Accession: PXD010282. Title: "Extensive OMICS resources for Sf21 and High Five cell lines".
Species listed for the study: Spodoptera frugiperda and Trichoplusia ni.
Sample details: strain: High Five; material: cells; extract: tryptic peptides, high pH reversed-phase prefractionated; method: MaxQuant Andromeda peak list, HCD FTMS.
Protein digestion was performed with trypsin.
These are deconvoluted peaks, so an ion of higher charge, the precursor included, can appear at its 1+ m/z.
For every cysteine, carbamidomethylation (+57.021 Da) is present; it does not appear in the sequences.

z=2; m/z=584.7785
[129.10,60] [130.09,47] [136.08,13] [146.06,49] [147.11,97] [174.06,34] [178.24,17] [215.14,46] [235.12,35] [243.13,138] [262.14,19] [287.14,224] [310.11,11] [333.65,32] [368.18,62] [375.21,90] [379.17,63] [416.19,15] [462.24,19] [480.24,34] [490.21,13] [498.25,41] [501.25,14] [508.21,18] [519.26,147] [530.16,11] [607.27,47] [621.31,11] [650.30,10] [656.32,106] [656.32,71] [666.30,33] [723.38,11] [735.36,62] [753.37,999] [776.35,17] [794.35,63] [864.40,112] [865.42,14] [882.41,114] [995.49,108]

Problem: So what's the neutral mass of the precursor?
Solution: From (m/z − 1.00728) × 2 we get 1167.542 Da.

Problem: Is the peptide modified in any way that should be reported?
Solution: Yes, the peptide carries acetylation on the N-terminus.

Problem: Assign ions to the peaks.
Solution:
y1	147.11
y3	375.21
y4	462.24
y5	519.26
y6	656.32
y7	753.37
y8	882.41
y9	995.49
y9(2+)	498.25
b1	174.06
b2	287.14
b3	416.19
b5	650.30
b7	794.35
y1-18	129.10
y1-17	130.09
y5-18	501.25
y7-18	735.36
y7-18(2+)	368.18
y8-18	864.40
b7-18	776.35
a1	146.06
LE-28 internal	215.14
PH internal	235.12
LE internal	243.13
PHGS internal	379.17
PHGSPM internal	607.27

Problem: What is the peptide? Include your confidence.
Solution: (+42.01)-MLEPHGSPMK 99%

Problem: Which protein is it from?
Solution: Maternal protein pumilio isoform X1 (LOC118262738, A0A9R0EFC1, Spodoptera frugiperda), residues 1 to 10; number of other genes with the same peptide: 2.

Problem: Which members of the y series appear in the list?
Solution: y1, y3, y4, y5, y6, y7, y8 and y9.

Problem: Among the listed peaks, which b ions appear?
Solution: b1, b2, b3, b5 and b7.